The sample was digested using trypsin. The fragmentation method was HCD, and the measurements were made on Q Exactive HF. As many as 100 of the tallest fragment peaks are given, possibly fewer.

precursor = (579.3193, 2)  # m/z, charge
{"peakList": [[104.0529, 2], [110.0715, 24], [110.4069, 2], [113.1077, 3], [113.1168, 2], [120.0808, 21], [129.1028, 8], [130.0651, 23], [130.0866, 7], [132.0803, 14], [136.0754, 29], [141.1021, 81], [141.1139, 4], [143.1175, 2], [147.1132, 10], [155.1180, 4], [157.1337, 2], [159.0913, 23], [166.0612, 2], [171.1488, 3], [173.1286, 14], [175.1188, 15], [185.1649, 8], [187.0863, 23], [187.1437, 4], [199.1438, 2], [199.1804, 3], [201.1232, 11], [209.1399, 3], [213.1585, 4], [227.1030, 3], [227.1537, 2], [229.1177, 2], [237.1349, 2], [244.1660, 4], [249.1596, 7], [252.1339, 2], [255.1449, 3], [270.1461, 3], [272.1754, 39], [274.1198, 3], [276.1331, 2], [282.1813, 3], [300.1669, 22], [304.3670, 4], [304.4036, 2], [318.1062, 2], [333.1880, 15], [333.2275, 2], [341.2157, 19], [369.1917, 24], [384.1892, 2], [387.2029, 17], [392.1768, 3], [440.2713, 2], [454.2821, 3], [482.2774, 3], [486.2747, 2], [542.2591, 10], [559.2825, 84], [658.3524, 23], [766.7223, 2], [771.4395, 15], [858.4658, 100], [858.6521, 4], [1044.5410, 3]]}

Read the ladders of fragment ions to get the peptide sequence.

The neutral mass calculated from the precursor m/z 579.3193 and charge 2+ is 1156.624 Da.

The y ions, taken from the C-terminus, build up from water plus a proton (19.018):
y1 175.1188: +156.1010 = R
y3 333.1880: +158.0692 = a gap that may be A + S, or G + T (this step gives no order)
y5 559.2825: +226.0945 = a gap that may be E + P (this step gives no order)
y6 658.3524: +99.0699 = V
y7 771.4395: +113.0871 = L/I
y8 858.4658: +87.0263 = S
y9 1044.5410: +186.0752 = W
Delta mass, final y ion to intact peptide (MH+): 113.09 = L/I

With a proton (1.007) as the starting point, the b ladder from the N-terminus reads:
b2 300.1669: +299.1596 = a gap that may be L/I + W (this step gives no order)
b3 387.2029: +87.0360 = S

Combined: LWSLV[226.0945 Da][158.0692 Da]R. These steps give only the mass of each gap. L = Leu or Ile.

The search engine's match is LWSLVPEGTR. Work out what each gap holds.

226.0945 = PE (calculated 226.095)
158.0692 = GT (calculated 158.069)
Peptide mass: 1156.624 Da (calculated).

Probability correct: 99%
Matched peaks:
175.12: y1
333.19: y3
559.28: y5
658.35: y6
771.44: y7
858.47: y8
1044.54: y9
300.17: b2
387.20: b3
542.26: y5-NH3
369.19: b3-H2O
482.28: b4-H2O
272.18: a2
173.13: int. SL-CO
185.16: int. LV-CO
201.12: int. SL
213.16: int. LV
227.10: int. PE
274.12: int. WS
159.09: imm(W)